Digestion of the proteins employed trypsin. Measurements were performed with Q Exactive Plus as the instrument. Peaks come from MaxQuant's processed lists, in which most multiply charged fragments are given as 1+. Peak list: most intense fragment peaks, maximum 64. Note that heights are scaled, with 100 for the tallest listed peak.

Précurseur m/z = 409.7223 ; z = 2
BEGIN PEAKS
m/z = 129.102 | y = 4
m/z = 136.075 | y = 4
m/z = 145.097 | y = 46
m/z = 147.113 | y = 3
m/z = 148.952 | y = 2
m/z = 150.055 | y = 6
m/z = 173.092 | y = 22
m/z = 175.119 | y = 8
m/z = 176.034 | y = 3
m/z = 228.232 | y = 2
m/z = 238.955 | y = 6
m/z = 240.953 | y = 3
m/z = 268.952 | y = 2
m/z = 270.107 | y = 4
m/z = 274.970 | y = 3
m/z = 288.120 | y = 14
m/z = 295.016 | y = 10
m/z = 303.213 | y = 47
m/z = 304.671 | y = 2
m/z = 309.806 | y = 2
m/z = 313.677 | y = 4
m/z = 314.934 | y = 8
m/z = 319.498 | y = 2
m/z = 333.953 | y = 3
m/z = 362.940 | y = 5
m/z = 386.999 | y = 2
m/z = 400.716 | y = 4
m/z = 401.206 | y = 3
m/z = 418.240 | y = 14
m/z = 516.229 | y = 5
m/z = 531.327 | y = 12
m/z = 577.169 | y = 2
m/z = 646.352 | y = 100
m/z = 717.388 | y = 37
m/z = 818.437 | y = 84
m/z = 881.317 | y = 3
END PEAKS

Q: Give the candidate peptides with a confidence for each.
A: TADIDKR (very strong, 99%)

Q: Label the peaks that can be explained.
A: 145.097 = a2; 173.092 = b2; 175.119 = y1; 270.107 = b3-H2O; 288.120 = b3; 303.213 = y2; 400.716 = precursor-H2O^2; 401.206 = b4; 418.240 = y3; 516.229 = b5; 531.327 = y4; 646.352 = y5; 717.388 = y6; 818.437 = precursor

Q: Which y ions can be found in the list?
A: y1, y2, y3, y4, y5 and y6.

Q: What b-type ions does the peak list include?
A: b2, b3, b4 and b5.